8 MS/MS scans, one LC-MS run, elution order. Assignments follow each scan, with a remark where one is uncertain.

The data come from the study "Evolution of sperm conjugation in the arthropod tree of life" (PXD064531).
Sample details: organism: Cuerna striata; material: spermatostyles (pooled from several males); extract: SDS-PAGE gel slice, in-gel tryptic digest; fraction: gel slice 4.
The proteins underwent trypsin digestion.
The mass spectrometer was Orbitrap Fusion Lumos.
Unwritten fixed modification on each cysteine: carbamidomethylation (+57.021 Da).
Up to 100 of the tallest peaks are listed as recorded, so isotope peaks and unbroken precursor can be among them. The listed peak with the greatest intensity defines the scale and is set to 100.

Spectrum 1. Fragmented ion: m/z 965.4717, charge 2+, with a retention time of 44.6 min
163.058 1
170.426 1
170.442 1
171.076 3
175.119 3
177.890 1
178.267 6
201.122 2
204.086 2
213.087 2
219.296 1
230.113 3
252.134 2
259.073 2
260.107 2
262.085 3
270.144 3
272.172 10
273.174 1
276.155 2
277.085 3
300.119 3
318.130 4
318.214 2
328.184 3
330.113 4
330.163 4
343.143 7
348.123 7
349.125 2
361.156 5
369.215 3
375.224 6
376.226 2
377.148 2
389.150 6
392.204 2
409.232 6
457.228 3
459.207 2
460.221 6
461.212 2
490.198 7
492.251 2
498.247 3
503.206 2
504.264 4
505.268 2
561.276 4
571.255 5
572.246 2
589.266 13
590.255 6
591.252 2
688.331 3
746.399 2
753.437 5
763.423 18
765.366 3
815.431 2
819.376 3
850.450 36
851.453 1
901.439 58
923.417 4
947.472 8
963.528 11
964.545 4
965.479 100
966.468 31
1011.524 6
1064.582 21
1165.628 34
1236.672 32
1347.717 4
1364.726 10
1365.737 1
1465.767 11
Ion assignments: y1+ 175.119, y2+ 272.172, y3+ 409.232, y7+ 763.423, y8+ 850.450, y9+ 963.528, y10+ 1064.582, y11+ 1165.628, y12+ 1236.672, y13+ 1364.726, y14+ 1465.767, b3+ 318.130, y3-NH3+ 392.204, y7-NH3+ 746.399, y13-NH3+ 1347.717, b2-H2O+ 171.076, b3-H2O+ 300.119, int. IS 201.122, int. TQ 230.113, int. EM(ox)-H2O 259.073, int. EM(ox) 277.085, int. M(ox)TQ 377.148, y2+ iso1 273.174, y8+ iso1 851.453, y13+ iso1 1365.737
What it could be: {"STEM(ox)TQATTISPTGVHPR": "99%"}
Measured neutral mass: 1928.929 Da; Residues the ladder does not order: S1-E3, P12-V15

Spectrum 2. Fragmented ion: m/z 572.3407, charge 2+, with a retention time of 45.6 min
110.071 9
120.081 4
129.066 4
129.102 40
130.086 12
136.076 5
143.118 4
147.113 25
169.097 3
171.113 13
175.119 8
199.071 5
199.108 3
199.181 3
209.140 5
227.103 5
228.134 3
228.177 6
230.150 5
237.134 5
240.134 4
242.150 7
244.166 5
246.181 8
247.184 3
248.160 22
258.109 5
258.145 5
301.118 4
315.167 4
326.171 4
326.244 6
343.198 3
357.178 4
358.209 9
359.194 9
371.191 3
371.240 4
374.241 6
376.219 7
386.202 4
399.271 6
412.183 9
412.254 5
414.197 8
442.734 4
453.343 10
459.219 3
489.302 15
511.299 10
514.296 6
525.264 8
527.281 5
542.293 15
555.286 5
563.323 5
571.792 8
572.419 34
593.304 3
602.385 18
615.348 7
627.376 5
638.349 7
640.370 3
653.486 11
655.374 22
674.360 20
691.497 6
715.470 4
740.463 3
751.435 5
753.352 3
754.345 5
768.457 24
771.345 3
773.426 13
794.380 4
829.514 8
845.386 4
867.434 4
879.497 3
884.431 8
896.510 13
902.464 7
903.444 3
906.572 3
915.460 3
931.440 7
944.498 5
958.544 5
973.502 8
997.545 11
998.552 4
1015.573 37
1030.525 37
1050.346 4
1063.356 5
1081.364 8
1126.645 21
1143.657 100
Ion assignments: y1+ 147.113, y2+ 248.160, y3+ 376.219, y4+ 489.302, y5+ 602.385, y6+ 715.470, y7+ 829.514, y9+ 1015.573, b3+ 315.167, b5+ 542.293, b6+ 655.374, b7+ 768.457, y1-H2O+ 129.102, y1-NH3+ 130.086, y2-H2O+ 230.150, y3-H2O+ 358.209, y3-NH3+ 359.194, b2-NH3+ 169.097, b4-NH3+ 412.183, b5-NH3+ 525.264, b6-NH3+ 638.349, b7-NH3+ 751.435, b8-NH3+ 879.497, a5+ 514.296, a7+ 740.463, int. LQT 343.198, int. ENI 357.178, int. GENI 414.197
What it could be: {"KGENILLQTK": "99%"}
Measured neutral mass: 1142.667 Da; Residues the ladder does not order: G2-E3

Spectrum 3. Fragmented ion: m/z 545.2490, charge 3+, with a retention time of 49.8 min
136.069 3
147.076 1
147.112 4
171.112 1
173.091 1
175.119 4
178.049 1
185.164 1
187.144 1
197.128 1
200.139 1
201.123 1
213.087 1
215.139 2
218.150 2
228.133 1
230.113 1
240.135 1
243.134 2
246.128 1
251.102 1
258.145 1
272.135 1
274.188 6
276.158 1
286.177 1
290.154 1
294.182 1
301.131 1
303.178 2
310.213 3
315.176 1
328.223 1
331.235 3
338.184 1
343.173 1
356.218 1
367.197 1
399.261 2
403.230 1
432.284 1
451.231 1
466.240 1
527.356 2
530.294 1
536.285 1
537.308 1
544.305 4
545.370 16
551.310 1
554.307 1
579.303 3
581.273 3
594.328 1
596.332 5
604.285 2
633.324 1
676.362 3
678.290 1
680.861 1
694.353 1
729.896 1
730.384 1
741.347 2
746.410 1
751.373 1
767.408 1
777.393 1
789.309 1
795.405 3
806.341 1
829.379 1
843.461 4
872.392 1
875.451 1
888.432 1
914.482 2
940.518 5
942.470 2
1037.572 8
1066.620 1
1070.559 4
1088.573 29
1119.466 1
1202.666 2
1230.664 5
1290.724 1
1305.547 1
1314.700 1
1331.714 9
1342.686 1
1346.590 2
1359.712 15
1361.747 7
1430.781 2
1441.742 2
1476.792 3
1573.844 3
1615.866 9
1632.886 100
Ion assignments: y1+ 147.112, y2+ 276.158, y7+ 872.392, y9+ 1119.466, y12+ 1346.590, y2-H2O+ 258.145, a2+ 147.076
What it could be: {"SSLGGLSCHCIADEK": "60%"}
Measured neutral mass: 1632.725 Da
Apparently also in the isolation window: RDAPRPPPITEEVR (3+, m/z 544.97): y1+ 175.119, b2+ 272.135, y2+ 274.188, b3+ 343.173, y3+ 403.230, y5+ 633.324, y7+ 843.461, b11+ 1230.664, y11+ 1290.724, y12+ 1361.747

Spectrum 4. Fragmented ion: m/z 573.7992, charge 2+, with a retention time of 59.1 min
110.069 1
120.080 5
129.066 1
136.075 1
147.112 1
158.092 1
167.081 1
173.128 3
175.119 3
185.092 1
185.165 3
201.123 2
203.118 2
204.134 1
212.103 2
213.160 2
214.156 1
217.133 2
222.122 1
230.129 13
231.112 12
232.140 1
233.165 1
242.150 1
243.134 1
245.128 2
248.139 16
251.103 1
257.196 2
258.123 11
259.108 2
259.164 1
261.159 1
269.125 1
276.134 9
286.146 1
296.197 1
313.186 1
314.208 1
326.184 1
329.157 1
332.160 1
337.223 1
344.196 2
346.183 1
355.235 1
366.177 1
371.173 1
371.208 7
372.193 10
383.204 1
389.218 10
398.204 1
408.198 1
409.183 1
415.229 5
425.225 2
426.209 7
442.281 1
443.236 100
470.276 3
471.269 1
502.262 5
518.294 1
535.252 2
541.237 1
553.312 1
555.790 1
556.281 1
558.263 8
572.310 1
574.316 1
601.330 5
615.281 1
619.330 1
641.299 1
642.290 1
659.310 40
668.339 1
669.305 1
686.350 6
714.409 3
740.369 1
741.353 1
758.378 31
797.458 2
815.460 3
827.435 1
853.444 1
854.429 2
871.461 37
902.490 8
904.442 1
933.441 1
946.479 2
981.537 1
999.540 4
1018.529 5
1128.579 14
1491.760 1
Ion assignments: y1+ 175.119, y2+ 232.140, y3+ 346.183, y4+ 443.236, y5+ 558.263, y6+ 659.310, y7+ 758.378, y8+ 871.461, y9+ 1018.529, b2+ 276.134, b3+ 389.218, y1-NH3+ 158.092, y3-NH3+ 329.157, y4-H2O+ 425.225, y4-NH3+ 426.209, y5-NH3+ 541.237, y6-H2O+ 641.299, y6-NH3+ 642.290, y7-H2O+ 740.369, y7-NH3+ 741.353, y8-H2O+ 853.444, y8-NH3+ 854.429, b2-H2O+ 258.123, b2-NH3+ 259.108, b3-H2O+ 371.208, b3-NH3+ 372.193, b4-H2O+ 470.276, b6-H2O+ 686.350, a2+ 248.139, int. VT-CO 173.128, int. LV-CO 185.165, int. VT 201.123, int. PN 212.103, int. LV 213.160, int. FL-CO 233.165, int. FL 261.159, int. PNG 269.125, int. LVT-H2O 296.197, int. LVT 314.208, F immonium 120.080
What it could be: {"QFLVTDPNGR": "99%"}
Measured neutral mass: 1145.584 Da; Residues the ladder does not order: none

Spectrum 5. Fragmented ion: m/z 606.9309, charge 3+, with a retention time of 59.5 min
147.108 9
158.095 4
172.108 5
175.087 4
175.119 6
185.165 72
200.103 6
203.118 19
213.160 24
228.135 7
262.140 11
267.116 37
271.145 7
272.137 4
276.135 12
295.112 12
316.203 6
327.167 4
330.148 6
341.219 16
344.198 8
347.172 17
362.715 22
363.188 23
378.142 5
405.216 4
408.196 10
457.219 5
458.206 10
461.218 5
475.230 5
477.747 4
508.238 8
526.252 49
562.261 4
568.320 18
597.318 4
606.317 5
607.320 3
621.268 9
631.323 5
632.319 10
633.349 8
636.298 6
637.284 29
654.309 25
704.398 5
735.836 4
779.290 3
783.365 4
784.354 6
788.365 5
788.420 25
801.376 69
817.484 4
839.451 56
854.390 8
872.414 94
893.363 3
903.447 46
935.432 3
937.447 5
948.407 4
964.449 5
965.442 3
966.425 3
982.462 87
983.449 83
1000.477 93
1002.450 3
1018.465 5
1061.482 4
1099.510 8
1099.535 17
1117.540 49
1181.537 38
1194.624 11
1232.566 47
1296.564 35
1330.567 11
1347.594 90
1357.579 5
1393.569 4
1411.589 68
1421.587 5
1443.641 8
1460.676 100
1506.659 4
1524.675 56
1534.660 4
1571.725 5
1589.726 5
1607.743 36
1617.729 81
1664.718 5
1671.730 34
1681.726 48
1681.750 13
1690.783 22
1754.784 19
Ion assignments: y1+ 175.119, y5+ 632.319, y6+ 788.420, y7+ 903.447, y8+ 1018.465, y9+ 1181.537, y10+ 1296.564, y11+ 1411.589, y12+ 1524.675, y13+ 1671.730, b2+ 295.112, b3+ 408.196, y2-NH3+ 272.137, y5-CH4SO+ 568.320, y7-CH4SO+ 839.451, y9-CH4SO+ 1117.540, y10-CH4SO+ 1232.566, y11-CH4SO+ 1347.594, y11-H2O+ 1393.569, y12-CH4SO+ 1460.676, y12-H2O+ 1506.659, y13-CH4SO+ 1607.743, b3-CH4SO+ 344.198, a2+ 267.116, int. PVM(ox)N 458.206
What it could be: {"M(ox)FLDDYDDRPVM(ox)NR": "99%"}
Measured neutral mass: 1817.771 Da; Residues the ladder does not order: P10-N13
Apparently also in the isolation window: LVQAFQYTDK (2+, m/z 606.82): b2+ 213.160, y2+ 262.140, b3+ 341.219, y3+ 363.188, y4+ 526.252, y5+ 654.309, y6+ 801.376, y7+ 872.414, y8+ 1000.477, y9+ 1099.535

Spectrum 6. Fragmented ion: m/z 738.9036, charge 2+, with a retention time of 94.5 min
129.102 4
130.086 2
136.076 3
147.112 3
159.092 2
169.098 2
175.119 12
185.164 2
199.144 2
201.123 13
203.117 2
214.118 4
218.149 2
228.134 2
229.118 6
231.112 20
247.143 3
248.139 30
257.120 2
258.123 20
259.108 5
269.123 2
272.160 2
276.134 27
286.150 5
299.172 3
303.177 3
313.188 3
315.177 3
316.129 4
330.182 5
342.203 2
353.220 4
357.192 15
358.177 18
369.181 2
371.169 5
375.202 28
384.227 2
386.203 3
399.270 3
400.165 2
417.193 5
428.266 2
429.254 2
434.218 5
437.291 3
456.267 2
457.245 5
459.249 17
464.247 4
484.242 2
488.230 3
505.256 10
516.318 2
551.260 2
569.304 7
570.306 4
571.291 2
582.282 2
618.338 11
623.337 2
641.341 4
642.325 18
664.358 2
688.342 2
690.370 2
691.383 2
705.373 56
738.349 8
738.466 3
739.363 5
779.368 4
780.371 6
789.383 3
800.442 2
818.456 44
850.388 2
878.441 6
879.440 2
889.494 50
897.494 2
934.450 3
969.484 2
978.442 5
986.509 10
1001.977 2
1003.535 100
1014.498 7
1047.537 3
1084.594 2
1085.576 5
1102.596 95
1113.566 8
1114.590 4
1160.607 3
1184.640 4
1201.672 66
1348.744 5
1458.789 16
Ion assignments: y1+ 175.119, y2+ 303.177, y3+ 434.218, y4+ 505.256, y5+ 618.338, y6+ 705.373, y7+ 818.456, y8+ 889.494, y9+ 1003.535, y10+ 1102.596, y11+ 1201.672, y12+ 1348.744, b2+ 276.134, b3+ 375.202, y2-NH3+ 286.150, y3-NH3+ 417.193, y4-NH3+ 488.230, y6-NH3+ 688.342, y7-H2O+ 800.442, y9-NH3+ 986.509, y10-H2O+ 1084.594, y10-NH3+ 1085.576, y11-NH3+ 1184.640, b2-H2O+ 258.123, b2-NH3+ 259.108, b3-H2O+ 357.192, b3-NH3+ 358.177, b4-NH3+ 457.245, b5-NH3+ 571.291, b6-H2O+ 641.341, b6-NH3+ 642.325, a2+ 248.139, int. VV 199.144, int. IS 201.123, int. VN 214.118, int. FV 247.143, int. AIS 272.160, int. NAI 299.172, int. VVN 313.188, int. VVNA 384.227, int. NAIS 386.203
What it could be: {"QFVVNAISLAMQR": "99%"}
Measured neutral mass: 1475.793 Da; Residues the ladder does not order: none

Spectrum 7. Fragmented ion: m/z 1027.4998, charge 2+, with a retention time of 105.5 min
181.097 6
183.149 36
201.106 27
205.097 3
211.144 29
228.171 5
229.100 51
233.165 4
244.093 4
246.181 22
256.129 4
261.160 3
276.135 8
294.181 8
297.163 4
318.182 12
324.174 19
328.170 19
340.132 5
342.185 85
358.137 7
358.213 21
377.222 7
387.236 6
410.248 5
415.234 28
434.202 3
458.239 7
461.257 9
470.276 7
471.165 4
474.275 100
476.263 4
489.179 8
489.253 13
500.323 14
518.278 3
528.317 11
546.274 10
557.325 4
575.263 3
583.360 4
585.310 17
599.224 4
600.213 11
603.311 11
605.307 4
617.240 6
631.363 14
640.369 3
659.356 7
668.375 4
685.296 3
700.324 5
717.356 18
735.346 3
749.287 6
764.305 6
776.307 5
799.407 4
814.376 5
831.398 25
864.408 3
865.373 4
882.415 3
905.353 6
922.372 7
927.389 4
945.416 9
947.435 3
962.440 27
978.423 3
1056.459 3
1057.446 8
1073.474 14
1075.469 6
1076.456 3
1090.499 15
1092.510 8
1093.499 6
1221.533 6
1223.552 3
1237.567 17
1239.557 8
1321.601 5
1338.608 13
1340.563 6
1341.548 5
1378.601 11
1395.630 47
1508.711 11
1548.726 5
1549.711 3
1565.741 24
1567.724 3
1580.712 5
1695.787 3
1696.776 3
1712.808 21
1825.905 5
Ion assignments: y2+ 246.181, y3+ 377.222, y4+ 474.275, y5+ 603.311, y6+ 717.356, y7+ 831.398, y8+ 962.440, y9+ 1090.499, y10+ 1237.567, y11+ 1338.608, y12+ 1395.630, y13+ 1508.711, y14+ 1565.741, y15+ 1712.808, y16+ 1825.905, b2+ 229.100, b3+ 342.185, b4+ 489.253, b5+ 546.274, b6+ 659.356, b14+ 1580.712, y2-H2O+ 228.171, y5-H2O+ 585.310, y6-NH3+ 700.324, y7-NH3+ 814.376, y8-NH3+ 945.416, y9-NH3+ 1073.474, y11-NH3+ 1321.601, y12-NH3+ 1378.601, y14-NH3+ 1548.726, y15-NH3+ 1695.787, b3-H2O+ 324.174, b8-H2O+ 799.407, a2+ 201.106, a4+ 461.257, a5+ 518.278, a6+ 631.363, int. PI-CO 183.149, int. FG 205.097, int. PI 211.144, int. IF-CO 233.165, int. NE 244.093, int. IF 261.160, int. FQ 276.135, int. IFG 318.182, int. PMV 328.170, int. NNE 358.137, int. PIF 358.213, int. PIFG 415.234, int. GTFQ 434.202, int. MNNE 489.179, int. PIFGL 528.317, y15-NH3+ iso1 1696.776
What it could be: {"MPIFGLGTFQMNNEPMVK": "99%"}
Measured neutral mass: 2052.985 Da; Residues the ladder does not order: M1-P2, V17-K18

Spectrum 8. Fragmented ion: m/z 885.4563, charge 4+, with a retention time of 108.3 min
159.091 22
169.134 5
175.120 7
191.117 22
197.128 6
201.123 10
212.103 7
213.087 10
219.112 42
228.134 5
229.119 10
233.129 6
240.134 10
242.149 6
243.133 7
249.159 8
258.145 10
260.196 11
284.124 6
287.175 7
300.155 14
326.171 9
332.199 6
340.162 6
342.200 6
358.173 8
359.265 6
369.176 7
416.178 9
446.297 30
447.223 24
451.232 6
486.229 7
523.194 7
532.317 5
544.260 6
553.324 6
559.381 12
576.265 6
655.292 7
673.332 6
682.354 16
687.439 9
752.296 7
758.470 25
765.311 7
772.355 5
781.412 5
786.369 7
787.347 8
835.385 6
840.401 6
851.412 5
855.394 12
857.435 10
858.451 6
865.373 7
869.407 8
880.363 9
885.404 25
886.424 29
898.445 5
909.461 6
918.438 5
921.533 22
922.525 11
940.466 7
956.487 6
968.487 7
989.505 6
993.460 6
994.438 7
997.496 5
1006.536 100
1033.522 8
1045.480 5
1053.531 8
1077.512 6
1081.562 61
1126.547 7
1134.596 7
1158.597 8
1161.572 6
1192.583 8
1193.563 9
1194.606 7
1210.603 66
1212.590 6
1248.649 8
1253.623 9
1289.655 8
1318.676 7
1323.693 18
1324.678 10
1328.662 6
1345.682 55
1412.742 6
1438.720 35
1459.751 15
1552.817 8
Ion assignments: y1+ 175.120, y4+ 553.324, y5+ 682.354, y6+ 781.412, y8+ 1006.536, y9+ 1134.596, y10+ 1248.649, y11+ 1345.682, y12+ 1459.751, y14++ 851.412, b2+ 258.145, b8+ 940.466, b9+ 1126.547, y8-NH3+ 989.505, y11-NH3+ 1328.662, b2-H2O+ 240.134, b20-NH3++ 1194.606, int. LAD 300.155, int. PVE 326.171, int. PNQ 340.162, int. WLAD 486.229, int. PM(ox)LW 544.260, W immonium 159.091
What it could be: {"EKPVEPM(ox)LWLADWLLQNNPNQPQVEQHLR": "90%"}
Measured neutral mass: 3537.796 Da; Residues the ladder does not order: E1-K2, P3-L8, L10-L15, Q16-N17, P22-Q23, Q26-L28